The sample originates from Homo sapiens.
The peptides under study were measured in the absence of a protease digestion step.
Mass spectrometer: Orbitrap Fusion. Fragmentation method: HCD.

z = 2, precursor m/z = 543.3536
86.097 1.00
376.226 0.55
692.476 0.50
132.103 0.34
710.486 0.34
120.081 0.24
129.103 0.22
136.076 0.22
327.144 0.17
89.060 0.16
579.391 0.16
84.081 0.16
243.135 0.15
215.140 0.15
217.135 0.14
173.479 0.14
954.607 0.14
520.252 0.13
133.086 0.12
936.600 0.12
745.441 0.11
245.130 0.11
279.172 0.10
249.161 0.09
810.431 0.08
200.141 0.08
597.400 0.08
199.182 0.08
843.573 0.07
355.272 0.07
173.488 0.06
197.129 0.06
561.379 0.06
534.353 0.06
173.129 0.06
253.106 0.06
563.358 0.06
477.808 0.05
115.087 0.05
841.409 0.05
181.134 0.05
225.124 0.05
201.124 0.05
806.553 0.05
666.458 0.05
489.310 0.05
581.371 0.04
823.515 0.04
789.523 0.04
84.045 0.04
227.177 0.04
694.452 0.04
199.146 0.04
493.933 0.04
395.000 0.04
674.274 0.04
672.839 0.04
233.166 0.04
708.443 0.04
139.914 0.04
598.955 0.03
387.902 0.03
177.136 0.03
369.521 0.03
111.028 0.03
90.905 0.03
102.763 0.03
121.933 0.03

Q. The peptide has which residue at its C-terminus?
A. It is leucine or isoleucine (L/I).

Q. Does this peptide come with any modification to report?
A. No, none to report.

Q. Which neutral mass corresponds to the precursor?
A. The value is 1084.693 Da, the product of (m/z − 1.00728) and 2.

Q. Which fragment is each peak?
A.
- y1 +L, 132.103
- y2 +F, 279.172
- y3 +P, 376.226
- y4 +I, 489.310
- y7 +LKL, 843.573
- b2 +EL, 243.135
- b5 +LKL, 597.400
- b6 +I, 710.486
- b8 +PF, 954.607
- b8(2+), 477.808
- b2-H2O, 225.124
- b5-H2O, 579.391
- b6-H2O, 692.476
- b7-H2O, 789.523
- b8-H2O, 936.600
- a2, 215.140
- p-H2O(2+), 534.353
- internal LL-CO, 199.182
- internal PF-CO, 217.135
- internal LL, 227.177
- internal PF, 245.130
- internal LLK, 355.272
- immonium E-H2O, 84.045
- immonium K-NH3, 84.081
- immonium L/I, 86.097
- immonium F, 120.081

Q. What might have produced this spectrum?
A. ELLKLIPFL 99%

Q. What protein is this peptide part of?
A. CTD small phosphatase-like protein 2 (CTDSPL2, Q05D32), residues 431 to 439.

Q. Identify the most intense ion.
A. Peak m/z 86.097 -> immonium L/I: the immonium ion of leucine or isoleucine.

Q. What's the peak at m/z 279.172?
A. mz=279.172; ion=y2; description=the last 2 residues (FL), charge 1+